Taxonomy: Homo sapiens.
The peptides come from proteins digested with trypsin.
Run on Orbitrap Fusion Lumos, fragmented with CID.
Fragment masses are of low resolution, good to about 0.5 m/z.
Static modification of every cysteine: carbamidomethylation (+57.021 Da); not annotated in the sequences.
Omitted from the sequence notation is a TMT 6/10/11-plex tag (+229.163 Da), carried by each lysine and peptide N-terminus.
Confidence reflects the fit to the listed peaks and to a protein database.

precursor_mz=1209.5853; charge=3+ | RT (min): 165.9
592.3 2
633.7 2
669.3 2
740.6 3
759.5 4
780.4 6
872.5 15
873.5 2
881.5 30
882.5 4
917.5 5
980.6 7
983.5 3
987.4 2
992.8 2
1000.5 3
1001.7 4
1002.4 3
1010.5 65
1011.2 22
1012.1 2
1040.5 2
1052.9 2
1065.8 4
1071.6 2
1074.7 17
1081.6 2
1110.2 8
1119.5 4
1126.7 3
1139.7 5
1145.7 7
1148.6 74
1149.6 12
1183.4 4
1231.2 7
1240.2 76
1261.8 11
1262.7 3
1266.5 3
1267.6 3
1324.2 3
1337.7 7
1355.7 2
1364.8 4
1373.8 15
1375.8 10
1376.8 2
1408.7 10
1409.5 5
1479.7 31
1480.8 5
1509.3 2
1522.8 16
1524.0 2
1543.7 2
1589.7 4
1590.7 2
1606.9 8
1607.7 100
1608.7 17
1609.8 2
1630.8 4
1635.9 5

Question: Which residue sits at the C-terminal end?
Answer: That is arginine (R).

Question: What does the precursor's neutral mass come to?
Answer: 3625.734 Da; that is (m/z − 1.00728) times 3.

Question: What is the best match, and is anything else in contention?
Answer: LNSSGGGDSDM[Oxidation]AAAQPGTEIFNLPAVTTSGSVSSR
P(correct): 99%

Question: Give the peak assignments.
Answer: b15 1607.7; b23^2 1240.2; y12 1148.6; y20^2 1010.5; b14 1479.7; y9 881.5; b15 isotope 1608.7; y21^2 1074.7; y15 1522.8; b17-18^2 872.5; b26^2 1373.8; y12 isotope 1149.6; y13 1261.8; b13 1408.7; y14 1375.8; y22^2 1110.2; b12 1337.7; y10 980.6; y23^2 1145.7; y8 780.4; y16 1635.9; b14 isotope 1480.8; b8 917.5; b13 isotope 1409.5; y9 isotope 882.5; b10 1119.5; b15-18 1589.7; b32-18^2 1630.8; b21^2 1126.7; y13 isotope 1262.7; b25^2 1324.2; b11 1266.5; y27^2 1355.7; b29-18^2 1509.3; y15 isotope 1524.0; y14 isotope 1376.8; y6 592.3